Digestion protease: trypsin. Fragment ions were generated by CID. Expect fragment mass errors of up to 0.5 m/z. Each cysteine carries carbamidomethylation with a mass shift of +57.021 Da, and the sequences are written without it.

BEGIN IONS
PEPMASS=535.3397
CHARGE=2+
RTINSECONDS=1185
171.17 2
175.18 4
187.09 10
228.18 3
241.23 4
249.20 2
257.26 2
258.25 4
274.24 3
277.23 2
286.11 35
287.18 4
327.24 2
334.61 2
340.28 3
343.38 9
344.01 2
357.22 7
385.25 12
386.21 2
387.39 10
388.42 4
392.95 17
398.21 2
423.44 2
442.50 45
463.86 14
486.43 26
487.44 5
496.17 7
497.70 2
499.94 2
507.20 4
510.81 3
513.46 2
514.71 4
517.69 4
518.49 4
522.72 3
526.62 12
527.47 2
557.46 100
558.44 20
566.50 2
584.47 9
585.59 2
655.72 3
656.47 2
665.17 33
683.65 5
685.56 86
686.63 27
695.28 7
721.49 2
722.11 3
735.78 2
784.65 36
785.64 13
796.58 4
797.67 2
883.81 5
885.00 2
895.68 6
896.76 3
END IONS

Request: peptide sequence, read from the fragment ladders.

A precursor at m/z 535.3397 with charge 2+ means a neutral mass of 1068.665 Da.

Stepping through the y ions from the C-terminus, beginning from water plus a proton (19.018):
y1 175.18: +156.16 = R
y2 274.24: +99.06 = V
y3 387.39: +113.15 = L/I
y4 486.43: +99.04 = V
y5 557.46: +71.03 = A
y6 685.56: +128.10 = K/Q
y7 784.65: +99.09 = V
y8 883.81: +99.16 = V
From the last y ion up to MH+: 185.86 = possibly W, or A + D, or E + G, or S + V

The b-ion series, read from the N-terminus, with a start of 1.007 (one proton):
b? 187.09: +186.08 = possibly W, or A + D, or E + G, or S + V
b? 286.11: +99.02 = V
b? 385.25: +99.14 = V
b? 513.46: +128.21 = K/Q
b? 584.47: +71.01 = A
b? 683.65: +99.18 = V
b? 796.58: +112.93 = L/I
b? 895.68: +99.10 = V
Delta (MH+ - H2O - last b): 155.98 = R

Putting the steps together: <186.08>VV(K/Q)AVLVR. This is not a full sequence. Leu and Ile weigh the same, so both are written L.

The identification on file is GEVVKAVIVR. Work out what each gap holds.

Gap 186.08 -> GE (186.064)
Total: 1068.666 Da calculated, 1068.665 Da from the precursor.

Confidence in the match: 99%
Ion assignments:
175.18 y1+
274.24 y2+
387.39 y3+
486.43 y4+
557.46 y5+
685.56 y6+
343.38 y6++
784.65 y7+
392.95 y7++
883.81 y8+
442.50 y8++
187.09 b2+
286.11 b3+
385.25 b4+
513.46 b5+
584.47 b6+
683.65 b7+
796.58 b8+
895.68 b9+
258.25 a3+
357.22 a4+
526.62 prec-H2O++
386.21 b4+ M+1
388.42 y3+ M+1
487.44 y4+ M+1
558.44 y5+ M+1
585.59 b6+ M+1
686.63 y6+ M+1
785.64 y7+ M+1
797.67 b8+ M+1
885.00 y8+ M+1
896.76 b9+ M+1